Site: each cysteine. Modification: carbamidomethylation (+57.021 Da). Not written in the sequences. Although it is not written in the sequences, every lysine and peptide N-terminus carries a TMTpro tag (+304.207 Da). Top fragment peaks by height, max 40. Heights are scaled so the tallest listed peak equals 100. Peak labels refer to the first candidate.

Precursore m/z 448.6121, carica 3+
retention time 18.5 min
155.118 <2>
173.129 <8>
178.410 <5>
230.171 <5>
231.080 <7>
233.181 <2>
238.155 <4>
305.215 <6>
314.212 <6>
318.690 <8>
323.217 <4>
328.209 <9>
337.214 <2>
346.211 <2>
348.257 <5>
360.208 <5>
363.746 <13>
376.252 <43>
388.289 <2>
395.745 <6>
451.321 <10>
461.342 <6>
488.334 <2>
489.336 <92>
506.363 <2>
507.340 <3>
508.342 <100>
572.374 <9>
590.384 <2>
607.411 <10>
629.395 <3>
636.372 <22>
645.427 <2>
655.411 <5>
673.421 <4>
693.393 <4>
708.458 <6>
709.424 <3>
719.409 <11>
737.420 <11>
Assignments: {"y1 +K": 451.32, "y2 +G": 508.34, "y3 +V": 607.41, "y4 +T": 708.46, "b1 +A": 376.25, "b2 +L": 489.34, "b3 +M(ox)": 636.37, "b4 +T": 737.42, "y3-NH3": 590.38, "b3-CH4SO": 572.37, "b4-CH4SO": 673.42, "b4-H2O": 719.41, "a1": 348.26, "a2": 461.34, "a4": 709.42, "tag ion": 305.22}
Suggested sequence: ALM(ox)TVGK
How sure: almost certain, 99%
Monoisotopic mass: 1342.8140 Da
Error: +0.4 ppm
Intensity explained: 75%
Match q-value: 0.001
Protein's organism: Homo sapiens
Precursor neutral mass: 1342.814 Da

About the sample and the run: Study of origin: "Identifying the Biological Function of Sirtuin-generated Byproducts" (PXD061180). Organism: Homo sapiens. Sample conditions: strain: HCT116; material: cell lysate; extract: soluble fraction after 48-58 °C heat gradient; multiplexed treatments: water control, O-acetyl-ADP-ribose, ADP-ribose, nicotinamide, NAD, AMP (1 mM each). Enzyme used for proteolysis: trypsin. Instrument: Orbitrap Fusion Lumos; fragmentation: HCD.